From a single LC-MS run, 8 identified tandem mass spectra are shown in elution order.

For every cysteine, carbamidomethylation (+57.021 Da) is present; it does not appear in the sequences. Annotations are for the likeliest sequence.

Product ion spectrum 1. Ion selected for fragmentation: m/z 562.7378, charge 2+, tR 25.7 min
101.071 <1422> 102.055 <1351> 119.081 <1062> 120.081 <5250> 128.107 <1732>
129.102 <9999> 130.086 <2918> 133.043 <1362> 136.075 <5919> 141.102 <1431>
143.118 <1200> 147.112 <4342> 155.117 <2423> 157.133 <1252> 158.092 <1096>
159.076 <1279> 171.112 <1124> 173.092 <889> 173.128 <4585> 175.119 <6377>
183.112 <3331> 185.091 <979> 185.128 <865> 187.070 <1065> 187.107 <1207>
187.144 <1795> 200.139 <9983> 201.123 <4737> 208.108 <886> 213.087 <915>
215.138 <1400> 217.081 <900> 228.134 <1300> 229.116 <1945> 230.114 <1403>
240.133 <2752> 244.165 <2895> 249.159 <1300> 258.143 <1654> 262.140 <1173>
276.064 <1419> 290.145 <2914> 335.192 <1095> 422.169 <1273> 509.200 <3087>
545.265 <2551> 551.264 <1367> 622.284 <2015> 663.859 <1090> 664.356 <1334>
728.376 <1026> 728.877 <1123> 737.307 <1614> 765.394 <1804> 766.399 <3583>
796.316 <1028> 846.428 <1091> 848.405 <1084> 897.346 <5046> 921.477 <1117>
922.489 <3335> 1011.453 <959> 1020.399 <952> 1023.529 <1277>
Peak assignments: y(1) 147.112 | y(2) 262.140 | y(3) 422.169 | y(4) 509.200 | y(5) 622.284 | y(6) 737.307 | y(7) 897.346 | b(2) 228.134 | y(1)-H2O 129.102 | y(1)-NH3 130.086 | a(2) 200.139 | Imm-C(cam) 133.043
Match: NICDISCDK (prob. 99%)
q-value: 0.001

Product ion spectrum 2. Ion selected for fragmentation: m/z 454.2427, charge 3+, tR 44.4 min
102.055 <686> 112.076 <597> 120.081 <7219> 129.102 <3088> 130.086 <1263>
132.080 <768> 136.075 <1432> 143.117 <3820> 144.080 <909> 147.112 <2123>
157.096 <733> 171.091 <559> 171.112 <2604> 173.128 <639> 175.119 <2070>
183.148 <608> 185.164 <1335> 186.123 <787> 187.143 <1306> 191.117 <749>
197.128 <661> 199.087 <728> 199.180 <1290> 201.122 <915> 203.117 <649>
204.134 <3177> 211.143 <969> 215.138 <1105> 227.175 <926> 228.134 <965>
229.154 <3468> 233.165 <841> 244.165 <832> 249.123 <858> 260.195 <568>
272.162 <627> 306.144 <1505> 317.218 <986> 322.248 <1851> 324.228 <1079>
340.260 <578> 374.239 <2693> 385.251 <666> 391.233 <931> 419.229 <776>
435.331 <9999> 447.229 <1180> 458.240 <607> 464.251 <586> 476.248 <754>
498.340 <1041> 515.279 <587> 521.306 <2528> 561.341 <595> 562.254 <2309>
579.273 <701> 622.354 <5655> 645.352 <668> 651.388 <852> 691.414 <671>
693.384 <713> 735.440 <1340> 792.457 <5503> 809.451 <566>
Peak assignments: y(1) 147.112 | y(4) 464.251 | y(5) 579.273 | b(2) 171.112 | y(1)-H2O 129.102 | y(1)-NH3 130.086 | y(2)-NH3 229.154 | y(4)-NH3 447.229 | y(5)-CH4SO 515.279 | y(5)-NH3 562.254 | b(7)-H2O 622.354 | b(8)-H2O 693.384 | a(2) 143.117 | Imm-E 102.055
Match: GLVAAVEAADAM(ox)VK (prob. 90%)
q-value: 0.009

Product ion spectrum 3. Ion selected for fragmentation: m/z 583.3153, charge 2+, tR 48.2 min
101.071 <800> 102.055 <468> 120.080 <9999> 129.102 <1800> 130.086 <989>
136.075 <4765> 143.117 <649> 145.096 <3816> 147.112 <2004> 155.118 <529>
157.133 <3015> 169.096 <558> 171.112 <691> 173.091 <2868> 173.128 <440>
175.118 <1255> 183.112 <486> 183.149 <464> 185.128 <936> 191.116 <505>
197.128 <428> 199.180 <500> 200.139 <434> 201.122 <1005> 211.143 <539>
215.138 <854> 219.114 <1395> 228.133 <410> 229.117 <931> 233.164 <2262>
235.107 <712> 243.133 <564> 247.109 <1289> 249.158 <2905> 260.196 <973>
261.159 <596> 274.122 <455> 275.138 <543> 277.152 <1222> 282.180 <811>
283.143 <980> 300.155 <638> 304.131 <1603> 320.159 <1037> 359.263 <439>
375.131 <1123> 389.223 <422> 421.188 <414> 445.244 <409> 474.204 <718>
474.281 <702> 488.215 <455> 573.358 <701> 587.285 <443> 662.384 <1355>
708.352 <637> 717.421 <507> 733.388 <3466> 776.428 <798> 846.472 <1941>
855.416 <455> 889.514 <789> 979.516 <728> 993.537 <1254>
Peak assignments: y(1) 147.112 | y(2) 260.196 | y(3) 359.263 | y(5) 573.358 | y(6) 733.388 | y(7) 846.472 | y(8) 993.537 | b(2) 173.091 | b(3) 320.159 | y(1)-H2O 129.102 | y(1)-NH3 130.086 | a(2) 145.096 | int. CVD 375.131 | int. FLC 421.188 | int. LCVD 488.215 | Imm-F 120.080
Match: TAFLCVDVLK (prob. 99%)
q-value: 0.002

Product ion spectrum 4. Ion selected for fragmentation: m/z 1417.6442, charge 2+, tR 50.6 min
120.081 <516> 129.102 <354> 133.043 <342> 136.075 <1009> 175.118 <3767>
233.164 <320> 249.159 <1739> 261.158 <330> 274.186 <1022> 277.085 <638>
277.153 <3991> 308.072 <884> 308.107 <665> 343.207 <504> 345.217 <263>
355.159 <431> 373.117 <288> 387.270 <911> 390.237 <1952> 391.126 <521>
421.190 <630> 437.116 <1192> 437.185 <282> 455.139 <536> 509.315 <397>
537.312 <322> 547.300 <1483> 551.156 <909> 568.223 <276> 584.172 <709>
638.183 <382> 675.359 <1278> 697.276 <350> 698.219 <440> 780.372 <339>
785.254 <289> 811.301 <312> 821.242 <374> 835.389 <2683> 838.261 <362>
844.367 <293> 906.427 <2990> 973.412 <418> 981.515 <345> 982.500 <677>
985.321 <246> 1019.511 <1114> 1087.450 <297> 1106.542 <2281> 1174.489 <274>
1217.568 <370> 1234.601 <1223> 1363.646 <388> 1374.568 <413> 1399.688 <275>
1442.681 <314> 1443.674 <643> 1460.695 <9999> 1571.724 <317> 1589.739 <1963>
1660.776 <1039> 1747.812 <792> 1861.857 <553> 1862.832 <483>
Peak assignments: y(1) 175.118 | y(2) 274.186 | y(3) 387.270 | y(4) 547.300 | y(5) 675.359 | y(6) 835.389 | y(7) 906.427 | y(8) 1019.511 | y(9) 1106.542 | y(10) 1234.601 | y(11) 1363.646 | y(12) 1460.695 | y(13) 1589.739 | y(14) 1660.776 | y(15) 1747.812 | y(16) 1861.857 | b(2) 277.153 | b(3) 390.237 | b(6) 844.367 | b(7) 973.412 | b(8) 1087.450 | b(9) 1174.489 | b(11) 1374.568 | y(10)-NH3 1217.568 | y(12)-H2O 1442.681 | y(12)-NH3 1443.674 | y(13)-H2O 1571.724 | b(6)-CH4SO 780.372 | a(2) 249.159 | int. LF-CO 233.164 | int. LF 261.158 | int. M(ox)E 277.085 | int. CM(ox) 308.072 | int. FC 308.107 | int. PEQ 355.159 | int. M(ox)EN-H2O 373.117 | int. M(ox)EN 391.126 | int. LFC 421.190 | int. CM(ox)E 437.116 | int. FCM(ox) 455.139 | int. CM(ox)EN 551.156 | int. LFCM(ox) 568.223 | Imm-F 120.081 | Imm-C(cam) 133.043 | Imm-Y 136.075
Match: YLLFCM(ox)ENSAEPEQSLACQCLVR (prob. 99%)
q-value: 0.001

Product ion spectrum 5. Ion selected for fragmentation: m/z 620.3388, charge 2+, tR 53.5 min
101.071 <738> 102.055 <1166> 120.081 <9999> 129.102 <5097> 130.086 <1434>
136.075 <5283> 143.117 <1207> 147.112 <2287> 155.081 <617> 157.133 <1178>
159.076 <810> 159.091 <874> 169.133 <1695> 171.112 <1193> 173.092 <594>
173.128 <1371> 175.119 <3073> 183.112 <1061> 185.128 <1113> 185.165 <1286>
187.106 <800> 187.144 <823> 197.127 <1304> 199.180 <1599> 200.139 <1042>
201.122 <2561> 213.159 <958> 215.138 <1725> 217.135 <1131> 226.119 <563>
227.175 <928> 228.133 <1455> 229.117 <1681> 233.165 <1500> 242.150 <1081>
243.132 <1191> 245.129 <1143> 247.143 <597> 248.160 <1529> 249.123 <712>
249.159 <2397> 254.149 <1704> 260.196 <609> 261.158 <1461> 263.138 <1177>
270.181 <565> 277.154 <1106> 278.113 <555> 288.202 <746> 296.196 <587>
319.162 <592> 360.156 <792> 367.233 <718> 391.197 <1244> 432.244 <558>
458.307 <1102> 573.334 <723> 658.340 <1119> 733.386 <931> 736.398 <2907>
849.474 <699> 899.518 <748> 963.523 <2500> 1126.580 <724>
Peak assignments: y(1) 175.119 | y(4) 458.307 | y(5) 573.334 | y(6) 736.398 | y(7) 849.474 | y(8) 963.523 | y(9) 1126.580 | b(2) 277.154 | b(3) 391.197 | a(2) 249.159 | Imm-Y 136.075
Match: IYNIYDIIGR (prob. 99%)
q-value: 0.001

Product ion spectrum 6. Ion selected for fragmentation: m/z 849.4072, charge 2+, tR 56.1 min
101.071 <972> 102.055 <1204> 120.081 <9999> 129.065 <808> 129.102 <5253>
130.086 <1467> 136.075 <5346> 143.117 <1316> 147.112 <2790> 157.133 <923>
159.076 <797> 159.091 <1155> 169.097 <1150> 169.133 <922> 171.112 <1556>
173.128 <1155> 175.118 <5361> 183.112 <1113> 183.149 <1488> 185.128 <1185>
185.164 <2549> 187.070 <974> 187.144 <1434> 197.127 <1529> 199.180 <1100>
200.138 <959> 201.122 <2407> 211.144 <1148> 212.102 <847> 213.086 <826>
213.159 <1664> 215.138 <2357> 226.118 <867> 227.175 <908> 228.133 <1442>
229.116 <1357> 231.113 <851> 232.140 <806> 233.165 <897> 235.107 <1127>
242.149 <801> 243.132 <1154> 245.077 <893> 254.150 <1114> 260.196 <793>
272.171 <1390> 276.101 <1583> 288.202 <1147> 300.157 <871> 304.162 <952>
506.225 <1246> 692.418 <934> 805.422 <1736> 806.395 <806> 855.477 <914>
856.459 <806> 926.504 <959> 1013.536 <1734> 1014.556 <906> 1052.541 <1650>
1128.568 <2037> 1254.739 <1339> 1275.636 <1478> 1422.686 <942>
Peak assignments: y(1) 175.118 | y(2) 288.202 | y(6) 692.418 | y(7) 855.477 | y(8) 926.504 | y(9) 1013.536 | y(10) 1128.568 | y(11) 1275.636 | y(12) 1422.686 | b(2) 129.065 | b(3) 276.101 | b(3)-CH4SO 212.102 | a(2) 101.071 | Imm-F 120.081 | Imm-Y 136.075
Match: GAM(ox)FFDSAYSFGIIR (prob. 99%)
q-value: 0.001

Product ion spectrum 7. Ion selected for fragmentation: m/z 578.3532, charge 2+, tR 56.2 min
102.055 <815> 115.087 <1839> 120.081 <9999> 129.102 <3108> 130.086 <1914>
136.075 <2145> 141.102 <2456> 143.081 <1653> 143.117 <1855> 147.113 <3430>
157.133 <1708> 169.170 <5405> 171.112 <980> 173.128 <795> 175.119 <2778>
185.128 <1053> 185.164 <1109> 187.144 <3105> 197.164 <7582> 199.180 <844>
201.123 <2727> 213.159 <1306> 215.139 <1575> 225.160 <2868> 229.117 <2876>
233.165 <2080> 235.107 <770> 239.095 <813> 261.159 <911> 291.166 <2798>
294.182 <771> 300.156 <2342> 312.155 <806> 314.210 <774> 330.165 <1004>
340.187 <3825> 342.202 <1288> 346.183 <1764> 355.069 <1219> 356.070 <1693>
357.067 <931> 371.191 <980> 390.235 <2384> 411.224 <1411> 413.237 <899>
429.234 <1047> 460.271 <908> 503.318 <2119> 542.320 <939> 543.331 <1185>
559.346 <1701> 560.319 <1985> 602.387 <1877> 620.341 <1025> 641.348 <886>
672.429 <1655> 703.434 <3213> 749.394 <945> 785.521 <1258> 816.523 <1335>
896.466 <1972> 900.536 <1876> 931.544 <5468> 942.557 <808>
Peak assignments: y(1) 147.113 | y(4) 460.271 | y(5) 559.346 | y(6) 672.429 | y(7) 785.521 | y(8) 900.536 | b(2) 143.081 | b(4) 371.191 | y(1)-H2O 129.102 | y(1)-NH3 130.086 | y(3)-NH3 314.210 | y(5)-NH3 542.320 | a(2) 115.087 | Imm-E 102.055
Match: AALDLIVEAIK (prob. 90%)
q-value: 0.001

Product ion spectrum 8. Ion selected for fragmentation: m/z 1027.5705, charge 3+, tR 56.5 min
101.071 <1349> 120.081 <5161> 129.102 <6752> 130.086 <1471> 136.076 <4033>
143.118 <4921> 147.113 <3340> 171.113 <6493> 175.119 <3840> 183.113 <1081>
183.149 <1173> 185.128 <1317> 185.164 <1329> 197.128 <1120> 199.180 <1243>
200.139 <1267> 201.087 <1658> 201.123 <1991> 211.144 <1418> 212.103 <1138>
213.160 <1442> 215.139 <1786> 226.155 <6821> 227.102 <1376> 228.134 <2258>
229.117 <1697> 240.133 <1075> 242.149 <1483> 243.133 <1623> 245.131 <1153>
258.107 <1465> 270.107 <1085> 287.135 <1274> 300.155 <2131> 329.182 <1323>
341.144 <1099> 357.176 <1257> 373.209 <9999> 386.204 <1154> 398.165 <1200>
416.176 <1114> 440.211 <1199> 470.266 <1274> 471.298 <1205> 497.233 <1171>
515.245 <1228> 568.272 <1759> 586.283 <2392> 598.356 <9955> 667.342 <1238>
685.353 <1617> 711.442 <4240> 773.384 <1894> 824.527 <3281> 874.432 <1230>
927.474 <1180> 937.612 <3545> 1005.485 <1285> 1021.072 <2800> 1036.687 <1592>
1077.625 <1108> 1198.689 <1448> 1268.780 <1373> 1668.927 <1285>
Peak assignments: y(1) 147.113 | y(3) 373.209 | y(5) 598.356 | y(6) 711.442 | y(7) 824.527 | y(8) 937.612 | y(9) 1036.687 | y(11) 1268.780 | y(15) 1668.927 | y(18) 2+ 1021.072 | y(19) 2+ 1077.625 | y(21) 2+ 1198.689 | b(2) 171.113 | b(3) 300.155 | b(4) 357.176 | b(6) 586.283 | b(7) 685.353 | b(9) 927.474 | y(1)-H2O 129.102 | y(1)-NH3 130.086 | y(4)-H2O 2+ 242.149 | b(5)-H2O 440.211 | b(6)-H2O 568.272 | b(7)-H2O 667.342 | a(2) 143.118 | a(4) 329.182 | int. LP-CO 183.149 | int. VL-CO 185.164 | int. IT-H2O 197.128 | int. QV-CO 200.139 | int. AE 201.087 | int. DI-CO 201.123 | int. LP 211.144 | int. VL 213.160 | int. IT 215.139 | int. PK 226.155 | int. PE 227.102 | int. QV 228.134 | int. DI 229.117 | int. LE 243.133 | int. PF 245.131 | int. AEG 258.107 | int. GTQ 287.135 | int. GTQV 386.204 | int. EGTQ 416.176 | Imm-Q 101.071 | Imm-F 120.081
Match: VAEGTQVLELPFKGDDITMVLILPKPEK (prob. 99%)
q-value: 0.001

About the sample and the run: Sample details: organism: Homo sapiens; material: dental calculus; extract: EDTA demineralization, FASP tryptic digest. Digestion of the proteins employed trypsin. Tandem mass spectra were obtained on Q Exactive HF.